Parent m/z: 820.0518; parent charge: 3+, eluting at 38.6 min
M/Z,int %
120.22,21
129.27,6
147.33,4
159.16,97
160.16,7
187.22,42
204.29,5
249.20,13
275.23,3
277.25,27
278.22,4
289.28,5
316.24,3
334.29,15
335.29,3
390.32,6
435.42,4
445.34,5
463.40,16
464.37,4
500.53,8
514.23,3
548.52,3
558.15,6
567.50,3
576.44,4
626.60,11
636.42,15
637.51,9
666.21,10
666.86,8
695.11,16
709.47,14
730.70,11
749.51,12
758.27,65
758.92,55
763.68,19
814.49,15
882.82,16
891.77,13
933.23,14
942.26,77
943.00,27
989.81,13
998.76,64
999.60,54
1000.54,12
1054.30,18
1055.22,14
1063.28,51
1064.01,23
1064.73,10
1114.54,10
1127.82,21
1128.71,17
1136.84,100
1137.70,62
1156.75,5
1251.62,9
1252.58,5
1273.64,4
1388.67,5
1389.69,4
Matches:
- M[Oxidation]TMEKGMSSGEGLPSRSSQVSAGK | 0.85
Modifications: oxidation on M1 | Chemical formula: C97H168N30O38S3 | Mass error: +1.5 ppm | Cleavages seen: 8 of 23 | Protein: Threonine aspartase 1 (TASP1, Q9H6P5) | Protein positions: 1-24 | Protein's organism: Homo sapiens | Observed mass: 2457.134 Da | Order taken from the database: M1-T2, M3-S9, G10-E11, G12-S17, S18-Q19, V20-S21
Ions assigned: 147.33 y1, 204.29 y2, 249.20 b2, 275.23 y3, 500.53 b9++, 666.21 a6, 666.86 b19+++, 730.70 y15++, 882.82 y18++ or b17-H2O++, 891.77 b17++, 1127.82 b22++, 1273.64 y13

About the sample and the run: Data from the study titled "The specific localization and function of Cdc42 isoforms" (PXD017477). Species of origin: Homo sapiens. Recorded for this sample: strain: HEK; material: cell lysate; extract: GFP-Trap immunoprecipitation, on-bead trypsin/LysC digest; time: 2 days after transfection. Proteolysis was carried out with trypsin. Data were collected with HCD fragmentation on Orbitrap Fusion. Fragment m/z values are accurate only to about 0.5.